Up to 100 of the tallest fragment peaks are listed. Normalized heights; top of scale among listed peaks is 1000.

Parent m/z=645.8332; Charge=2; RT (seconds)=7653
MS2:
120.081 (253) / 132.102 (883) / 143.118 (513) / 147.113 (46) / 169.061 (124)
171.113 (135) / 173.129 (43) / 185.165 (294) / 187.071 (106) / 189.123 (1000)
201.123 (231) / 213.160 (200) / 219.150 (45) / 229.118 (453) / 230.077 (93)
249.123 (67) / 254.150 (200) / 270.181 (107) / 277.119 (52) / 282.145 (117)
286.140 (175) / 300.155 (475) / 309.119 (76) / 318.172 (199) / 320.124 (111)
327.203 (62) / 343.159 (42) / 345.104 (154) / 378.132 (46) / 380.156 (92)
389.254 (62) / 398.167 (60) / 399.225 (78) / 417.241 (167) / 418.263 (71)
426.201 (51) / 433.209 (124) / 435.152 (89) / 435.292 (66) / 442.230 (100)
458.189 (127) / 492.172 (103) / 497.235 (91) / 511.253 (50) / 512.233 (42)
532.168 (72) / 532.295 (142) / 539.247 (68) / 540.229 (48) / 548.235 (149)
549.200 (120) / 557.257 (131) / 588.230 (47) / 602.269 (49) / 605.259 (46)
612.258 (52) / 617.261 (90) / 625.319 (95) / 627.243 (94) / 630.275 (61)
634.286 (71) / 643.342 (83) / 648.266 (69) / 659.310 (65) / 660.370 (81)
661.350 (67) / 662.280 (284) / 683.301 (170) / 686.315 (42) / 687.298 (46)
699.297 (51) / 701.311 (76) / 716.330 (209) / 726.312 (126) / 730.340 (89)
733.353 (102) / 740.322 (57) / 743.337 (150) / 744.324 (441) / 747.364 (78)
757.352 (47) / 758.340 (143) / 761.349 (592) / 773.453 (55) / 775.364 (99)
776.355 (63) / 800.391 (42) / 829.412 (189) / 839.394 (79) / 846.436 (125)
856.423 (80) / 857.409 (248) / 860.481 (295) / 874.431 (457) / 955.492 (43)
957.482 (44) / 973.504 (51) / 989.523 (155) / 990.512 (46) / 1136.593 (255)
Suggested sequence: VLNDDFGLVEGL - very strong
Mods: none; Matched intensity: 58%; Neutral mass: 1289.652 Da; Order taken from the database: V1-L2, F6-G7
Peak annotations:
y1 132.10
y2 189.12
y4 417.24
b2 213.16
b3 327.20
b4 442.23
b5 557.26
b7 761.35
b8 874.43
b9 973.50
y2-H2O 171.11
y3-H2O 300.16
y4-H2O 399.23
b5-H2O 539.25
b5-NH3 540.23
b6-H2O 686.32
b6-NH3 687.30
b7-H2O 743.34
b7-NH3 744.32
b8-H2O 856.42
b8-NH3 857.41
b9-H2O 955.49
a2 185.17
a7 733.35
a8 846.44
internal EG-H2O 169.06
internal EG 187.07
internal VE-CO 201.12
internal VE 229.12
internal ND 230.08
internal GLV 270.18
internal VEG 286.14
internal DFG 320.12
internal LND 343.16
internal NDD 345.10
internal DDF 378.13
internal DFGL 433.21
internal DDFG 435.15
internal LNDD 458.19
internal NDDF 492.17
imm F 120.08

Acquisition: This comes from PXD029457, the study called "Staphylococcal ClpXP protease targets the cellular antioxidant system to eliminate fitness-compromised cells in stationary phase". This sample is of Staphylococcus aureus origin. Protease: trypsin. Instrument used: Orbitrap Fusion Lumos.